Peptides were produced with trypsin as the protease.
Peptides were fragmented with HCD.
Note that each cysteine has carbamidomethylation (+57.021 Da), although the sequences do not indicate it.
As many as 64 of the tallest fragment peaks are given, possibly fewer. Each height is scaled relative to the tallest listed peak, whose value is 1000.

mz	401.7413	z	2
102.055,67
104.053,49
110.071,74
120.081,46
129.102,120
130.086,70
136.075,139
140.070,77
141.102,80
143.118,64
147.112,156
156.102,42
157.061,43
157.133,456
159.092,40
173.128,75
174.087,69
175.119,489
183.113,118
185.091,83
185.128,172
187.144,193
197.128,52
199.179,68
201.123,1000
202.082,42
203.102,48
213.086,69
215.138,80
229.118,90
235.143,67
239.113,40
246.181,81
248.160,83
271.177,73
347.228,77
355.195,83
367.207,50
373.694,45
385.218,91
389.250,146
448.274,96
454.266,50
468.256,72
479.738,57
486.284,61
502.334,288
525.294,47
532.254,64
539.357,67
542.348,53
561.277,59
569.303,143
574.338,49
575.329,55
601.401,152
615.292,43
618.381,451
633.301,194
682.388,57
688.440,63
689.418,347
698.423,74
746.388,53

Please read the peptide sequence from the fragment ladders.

Charge 2+ and m/z 401.7413 put the neutral mass of the precursor at 801.468 Da.

y ions in order from the C-terminus, measured from water plus a proton (19.018):
y1 175.119: +156.101 = R
y3 389.250: +214.131 = possibly L/I + T
y4 502.334: +113.084 = L/I
y5 601.401: +99.067 = V
y6 688.440: +87.039 = S
Interval from the last y ion to the full peptide (MH+): 114.04 = N

These steps get as far as NSVL[gap 214.131]R, leaving the gaps open. Mass does not tell L from I, so L stands for either.

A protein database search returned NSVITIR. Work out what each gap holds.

214.131: TI, 214.132 by calculation
The peptide's calculated mass is 801.471 Da.

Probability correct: 98%
Peak annotations:
y1: 175.119
y4: 502.334
y5: 601.401
y3: 389.250
y2-NH3: 271.177
a2: 174.087
y6: 688.440
b2: 202.082
Likely co-fragmented peptide: LAGITTVK (2+, m/z 401.76): y1 147.112, b2 185.128, y2 246.181, y3 347.228, y4 448.274, y6 618.381, y7 689.418